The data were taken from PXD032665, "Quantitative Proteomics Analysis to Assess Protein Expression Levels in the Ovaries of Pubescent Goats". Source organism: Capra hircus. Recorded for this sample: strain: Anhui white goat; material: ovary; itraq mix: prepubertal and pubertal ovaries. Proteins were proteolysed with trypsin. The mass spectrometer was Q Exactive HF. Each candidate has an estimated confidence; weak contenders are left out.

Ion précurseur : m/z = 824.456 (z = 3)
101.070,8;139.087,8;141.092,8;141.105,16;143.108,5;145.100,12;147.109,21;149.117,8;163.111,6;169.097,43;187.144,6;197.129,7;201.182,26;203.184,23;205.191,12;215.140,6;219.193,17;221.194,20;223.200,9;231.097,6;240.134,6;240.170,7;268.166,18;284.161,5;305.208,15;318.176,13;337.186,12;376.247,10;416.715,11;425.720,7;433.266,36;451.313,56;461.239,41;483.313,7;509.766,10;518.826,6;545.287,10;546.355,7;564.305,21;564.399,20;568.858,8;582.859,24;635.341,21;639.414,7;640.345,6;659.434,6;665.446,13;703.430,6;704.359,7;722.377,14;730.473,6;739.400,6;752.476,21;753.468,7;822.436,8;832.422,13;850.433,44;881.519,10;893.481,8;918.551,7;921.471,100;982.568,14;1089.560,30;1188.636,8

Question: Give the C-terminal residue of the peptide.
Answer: K (lysine).

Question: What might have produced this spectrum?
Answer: {"[iTRAQ8plex]-QMASQAPAVSTLTESTLK[iTRAQ8plex]": "99%"}

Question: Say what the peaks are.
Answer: imm Q 101.070; internal AP 169.097; internal TL-CO 187.144; internal TL-H2O 197.129; internal TL 215.140; internal TE 231.097; internal APA 240.134; internal PAV 268.166; tag ion 305.208; b(1) 433.266; y(1) 451.313; b(2) 564.305; y(2) 564.399; b(3) 635.341; y(3) 665.446; b(4)-H2O 704.359; b(4) 722.377; y(4) 752.476; a(5) 822.436; b(5)-H2O 832.422; b(5) 850.433; y(5) 881.519; a(6) 893.481; b(6) 921.471; y(6) 982.568; b(8) 1089.560; b(9) 1188.636

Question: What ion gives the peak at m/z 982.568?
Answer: Peak m/z 982.568 -> y(6): the last 6 residues (TESTLK), charge 1+.

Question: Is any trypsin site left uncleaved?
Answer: No missed cleavages.

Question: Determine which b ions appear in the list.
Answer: b1, b2, b3, b4, b5, b6, b8 and b9.

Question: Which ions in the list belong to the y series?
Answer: y1, y2, y3, y4, y5 and y6.